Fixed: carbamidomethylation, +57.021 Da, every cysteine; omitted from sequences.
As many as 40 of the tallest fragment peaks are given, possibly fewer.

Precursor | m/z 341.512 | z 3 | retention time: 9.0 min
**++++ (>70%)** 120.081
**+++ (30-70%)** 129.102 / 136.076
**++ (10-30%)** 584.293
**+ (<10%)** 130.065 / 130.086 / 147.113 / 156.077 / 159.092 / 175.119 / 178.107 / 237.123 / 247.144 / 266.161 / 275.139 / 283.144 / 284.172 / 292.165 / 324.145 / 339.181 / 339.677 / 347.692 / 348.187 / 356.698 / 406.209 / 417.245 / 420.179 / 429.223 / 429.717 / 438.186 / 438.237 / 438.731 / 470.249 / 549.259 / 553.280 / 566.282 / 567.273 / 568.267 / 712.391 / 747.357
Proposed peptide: FYKNWHK
Confidence in the match: 0.99
Chemical formula: C51H67N13O10
Theoretical neutral mass: 1021.5134 Da
Matched intensity: 85%
Backbone bonds with an ion: 5 of 6
Protein match: Large ribosomal subunit protein uL3 (Rpl3, P27659)
Measured neutral mass: 1021.514 Da
Residues the ladder does not order: F1-Y2
Interpreted peaks:
* 147.113 = y(1)+
* 284.172 = y(2)+
* 470.249 = y(3)+
* 584.293 = y(4)+
* 712.391 = y(5)+
* 356.698 = y(5)++
* 553.280 = b(4)+
* 129.102 = y(1)-H2O+
* 130.086 = y(1)-NH3+
* 266.161 = y(2)-H2O+
* 566.282 = y(4)-H2O+
* 567.273 = y(4)-NH3+
* 348.187 = y(5)-NH3++
* 429.717 = y(6)-NH3++
* 283.144 = a(2)+
* 292.165 = internal YK
* 324.145 = internal WH
* 406.209 = internal YKN
* 429.223 = internal KNW
* 438.186 = internal NWH
* 120.081 = F immonium
* 136.076 = Y immonium
* 159.092 = W immonium

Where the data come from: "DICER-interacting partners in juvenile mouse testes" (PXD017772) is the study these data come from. Derived from Mus musculus. Experimental condition: material: testis lysate; time: 17-18 days postpartum; treatment: anti-DICER immunoprecipitation; extract: immunoprecipitate, on-bead trypsin digest. Protease for the digest: trypsin. How were the spectra acquired? On Q Exactive HF-X, using HCD.